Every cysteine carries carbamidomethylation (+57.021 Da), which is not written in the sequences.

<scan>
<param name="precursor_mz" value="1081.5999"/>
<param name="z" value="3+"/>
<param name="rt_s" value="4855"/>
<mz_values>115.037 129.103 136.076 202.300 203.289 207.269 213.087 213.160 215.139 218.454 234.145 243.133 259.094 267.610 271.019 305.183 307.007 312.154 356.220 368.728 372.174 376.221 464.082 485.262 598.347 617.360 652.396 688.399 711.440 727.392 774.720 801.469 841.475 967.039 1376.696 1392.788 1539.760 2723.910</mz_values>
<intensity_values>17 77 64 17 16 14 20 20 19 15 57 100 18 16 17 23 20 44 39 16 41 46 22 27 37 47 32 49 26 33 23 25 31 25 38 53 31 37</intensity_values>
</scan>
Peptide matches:
* IEELLLELKPDVVLVYGDTNSTLAGALAASK | 90%
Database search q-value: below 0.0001
Stretches of unproven order: I1-E2, E7-V12, V13-V15, G17-T22, G25-L27, S30-K31
Explained peaks:
mz,ion
129.103,y1-H2O
136.076,imm(Y)
213.087,int PD
213.160,int VL
215.139,a2
234.145,y2
243.133,b2
259.094,int EE
305.183,y3
312.154,int PDV
356.220,int ELL
372.174,b3
376.221,y4
485.262,b4
598.347,b5
617.360,y7
688.399,y8
711.440,b6
801.469,y9
1376.696,y15
1392.788,b12
1539.760,y16

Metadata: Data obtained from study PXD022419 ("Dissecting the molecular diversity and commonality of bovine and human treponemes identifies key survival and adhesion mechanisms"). Digestion: trypsin. Which instrument? Q Exactive.